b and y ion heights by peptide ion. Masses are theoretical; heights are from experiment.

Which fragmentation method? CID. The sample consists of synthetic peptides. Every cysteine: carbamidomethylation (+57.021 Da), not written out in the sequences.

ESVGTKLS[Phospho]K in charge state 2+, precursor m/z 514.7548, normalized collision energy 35
mz 147.113 ab 50 assignment y1,
mz 217.082 ab 170 assignment b2,
mz 314.111 ab 340 assignment y2,
mz 316.150 ab 80 assignment b3,
mz 328.673 ab 100 assignment y5++,
mz 358.203 ab 630 assignment b7++,
mz 373.172 ab 140 assignment b4,
mz 406.717 ab 540 assignment y7++,
mz 427.195 ab 350 assignment y3,
mz 441.702 ab 250 assignment b8++,
mz 450.234 ab 500 assignment y8++,
mz 474.219 ab 390 assignment b5,
mz 555.290 ab 410 assignment y4,
mz 602.314 ab 170 assignment b6,
mz 656.338 ab 330 assignment y5,
mz 713.359 ab 1000 assignment y6,
mz 715.398 ab 920 assignment b7,
mz 812.428 ab 260 assignment y7,
mz 882.397 ab 640 assignment b8,
mz 899.460 ab 80 assignment y8

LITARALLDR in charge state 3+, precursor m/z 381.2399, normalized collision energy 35
mz 227.175 ab 80 assignment b2,
mz 403.230 ab 10 assignment y3,
mz 407.748 ab 20 assignment y7++,
mz 458.272 ab 1000 assignment y8++,
mz 514.814 ab 30 assignment y9++

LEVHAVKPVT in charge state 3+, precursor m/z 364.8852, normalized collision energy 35
mz 120.066 ab 70 assignment y1,
mz 240.134 ab 60 assignment b4++,
mz 243.134 ab 270 assignment b2,
mz 275.653 ab 30 assignment b5++,
mz 307.697 ab 80 assignment y6++,
mz 316.187 ab 90 assignment y3,
mz 325.187 ab 110 assignment b6++,
mz 342.202 ab 20 assignment b3,
mz 376.227 ab 90 assignment y7++,
mz 425.761 ab 1000 assignment y8++,
mz 437.761 ab 20 assignment b8++,
mz 444.282 ab 70 assignment y4,
mz 479.261 ab 80 assignment b4,
mz 487.295 ab 250 assignment b9++,
mz 490.282 ab 700 assignment y9++,
mz 543.350 ab 50 assignment y5,
mz 614.387 ab 80 assignment y6,
mz 649.367 ab 50 assignment b6

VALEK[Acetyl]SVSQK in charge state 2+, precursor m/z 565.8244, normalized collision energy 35
mz 171.113 ab 30 assignment b2,
mz 275.171 ab 30 assignment y2,
mz 284.197 ab 50 assignment b3,
mz 362.203 ab 350 assignment y3,
mz 385.226 ab 20 assignment b7++,
mz 413.239 ab 110 assignment b4,
mz 424.230 ab 30 assignment y7++,
mz 461.272 ab 100 assignment y4,
mz 480.772 ab 1000 assignment y8++,
mz 516.290 ab 90 assignment y9++,
mz 548.304 ab 320 assignment y5,
mz 583.345 ab 110 assignment b5,
mz 670.377 ab 40 assignment b6,
mz 718.409 ab 320 assignment y6,
mz 769.445 ab 120 assignment b7,
mz 847.452 ab 300 assignment y7,
mz 856.477 ab 20 assignment b8,
mz 960.536 ab 230 assignment y8,
mz 984.536 ab 60 assignment b9,
mz 1031.573 ab 30 assignment y9

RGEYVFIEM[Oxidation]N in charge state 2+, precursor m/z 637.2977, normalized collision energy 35
mz 280.096 ab 150 assignment y2,
mz 343.172 ab 70 assignment b3,
mz 409.139 ab 300 assignment y3,
mz 433.232 ab 20 assignment b7++,
mz 497.753 ab 60 assignment b8++,
mz 506.236 ab 110 assignment b4,
mz 522.223 ab 240 assignment y4,
mz 571.271 ab 300 assignment b9++,
mz 605.304 ab 780 assignment b5,
mz 669.291 ab 440 assignment y5,
mz 752.373 ab 380 assignment b6,
mz 768.360 ab 70 assignment y6,
mz 865.457 ab 1000 assignment b7,
mz 931.423 ab 120 assignment y7,
mz 994.499 ab 340 assignment b8,
mz 1141.535 ab 140 assignment b9

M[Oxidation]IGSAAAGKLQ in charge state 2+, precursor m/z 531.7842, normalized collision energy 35
mz 260.160 ab 250 assignment y2,
mz 261.127 ab 330 assignment b2,
mz 318.148 ab 160 assignment b3,
mz 388.255 ab 160 assignment y3,
mz 402.208 ab 40 assignment b9++,
mz 405.180 ab 150 assignment b4,
mz 445.277 ab 890 assignment y4,
mz 458.750 ab 370 assignment b10++,
mz 476.217 ab 240 assignment b5,
mz 516.314 ab 610 assignment y5,
mz 547.254 ab 180 assignment b6,
mz 587.351 ab 750 assignment y6,
mz 618.292 ab 430 assignment b7,
mz 658.388 ab 350 assignment y7,
mz 675.313 ab 90 assignment b8,
mz 745.420 ab 260 assignment y8,
mz 802.442 ab 1000 assignment y9,
mz 803.408 ab 730 assignment b9,
mz 915.526 ab 50 assignment y10,
mz 916.492 ab 890 assignment b10

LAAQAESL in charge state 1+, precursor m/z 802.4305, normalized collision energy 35
mz 256.166 ab 40 assignment b3,
mz 348.177 ab 10 assignment y3,
mz 384.224 ab 200 assignment b4,
mz 419.214 ab 30 assignment y4,
mz 455.261 ab 280 assignment b5,
mz 547.272 ab 200 assignment y5,
mz 584.304 ab 1000 assignment b6,
mz 618.309 ab 330 assignment y6,
mz 671.336 ab 680 assignment b7,
mz 689.346 ab 40 assignment y7

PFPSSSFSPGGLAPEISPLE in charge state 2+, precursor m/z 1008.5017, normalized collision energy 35
mz 358.197 ab 200 assignment y3,
mz 445.229 ab 270 assignment y4,
mz 516.245 ab 20 assignment b5,
mz 558.313 ab 20 assignment y5,
mz 603.277 ab 10 assignment b6,
mz 750.346 ab 50 assignment b7,
mz 784.409 ab 1000 assignment y7,
mz 837.378 ab 320 assignment b8,
mz 855.446 ab 600 assignment y8,
mz 934.430 ab 20 assignment b9,
mz 968.530 ab 40 assignment y9,
mz 991.452 ab 50 assignment b10,
mz 1025.551 ab 20 assignment y10,
mz 1048.473 ab 20 assignment b11,
mz 1082.573 ab 20 assignment y11,
mz 1161.557 ab 520 assignment b12,
mz 1179.626 ab 480 assignment y12,
mz 1232.595 ab 880 assignment b13,
mz 1266.658 ab 50 assignment y13,
mz 1413.726 ab 20 assignment y14,
mz 1458.690 ab 40 assignment b15,
mz 1500.758 ab 20 assignment y15,
mz 1571.774 ab 320 assignment b16,
mz 1658.806 ab 270 assignment b17

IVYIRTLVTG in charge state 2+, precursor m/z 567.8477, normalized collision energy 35
mz 177.087 ab 170 assignment y2,
mz 213.160 ab 190 assignment b2,
mz 276.155 ab 190 assignment y3,
mz 373.732 ab 10 assignment b6++,
mz 376.223 ab 80 assignment b3,
mz 389.239 ab 20 assignment y4,
mz 430.274 ab 50 assignment b7++,
mz 461.771 ab 180 assignment y8++,
mz 479.808 ab 320 assignment b8++,
mz 489.307 ab 70 assignment b4,
mz 490.287 ab 70 assignment y5,
mz 511.306 ab 70 assignment y9++,
mz 530.332 ab 750 assignment b9++,
mz 645.408 ab 70 assignment b5,
mz 646.388 ab 160 assignment y6,
mz 746.456 ab 90 assignment b6,
mz 759.472 ab 140 assignment y7,
mz 859.540 ab 620 assignment b7,
mz 922.536 ab 980 assignment y8,
mz 958.608 ab 1000 assignment b8,
mz 1021.604 ab 20 assignment y9

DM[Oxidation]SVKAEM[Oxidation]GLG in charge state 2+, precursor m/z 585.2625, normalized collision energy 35
mz 246.145 ab 30 assignment y3,
mz 263.070 ab 60 assignment b2,
mz 350.102 ab 20 assignment b3,
mz 393.180 ab 30 assignment y4,
mz 449.170 ab 80 assignment b4,
mz 462.694 ab 20 assignment b8++,
mz 491.204 ab 200 assignment b9++,
mz 522.223 ab 20 assignment y5,
mz 527.749 ab 10 assignment y10++,
mz 547.746 ab 1000 assignment b10++,
mz 577.265 ab 80 assignment b5,
mz 648.302 ab 20 assignment b6,
mz 721.355 ab 150 assignment y7,
mz 777.345 ab 60 assignment b7,
mz 820.423 ab 30 assignment y8,
mz 907.455 ab 140 assignment y9,
mz 924.380 ab 90 assignment b8,
mz 981.402 ab 120 assignment b9

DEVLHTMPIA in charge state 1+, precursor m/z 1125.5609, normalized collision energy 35
mz 344.145 ab 10 assignment b3,
mz 431.232 ab 50 assignment y4,
mz 457.229 ab 30 assignment b4,
mz 532.280 ab 40 assignment y5,
mz 594.288 ab 170 assignment b5,
mz 669.339 ab 120 assignment y6,
mz 695.336 ab 430 assignment b6,
mz 782.423 ab 140 assignment y7,
mz 826.376 ab 660 assignment b7,
mz 881.491 ab 40 assignment y8,
mz 923.429 ab 90 assignment b8,
mz 1010.534 ab 80 assignment y9,
mz 1036.513 ab 1000 assignment b9

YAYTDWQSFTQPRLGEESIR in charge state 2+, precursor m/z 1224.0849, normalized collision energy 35
mz 375.235 ab 20 assignment y3,
mz 504.278 ab 50 assignment y4,
mz 690.342 ab 20 assignment y6,
mz 760.397 ab 20 assignment y13++,
mz 803.426 ab 30 assignment y7,
mz 824.426 ab 10 assignment y14++,
mz 917.466 ab 1000 assignment y15++,
mz 928.384 ab 10 assignment b7,
mz 974.979 ab 20 assignment y16++,
mz 1025.503 ab 10 assignment y17++,
mz 1056.580 ab 30 assignment y9,
mz 1184.638 ab 10 assignment y10,
mz 1644.744 ab 10 assignment b13,
mz 1943.892 ab 30 assignment b16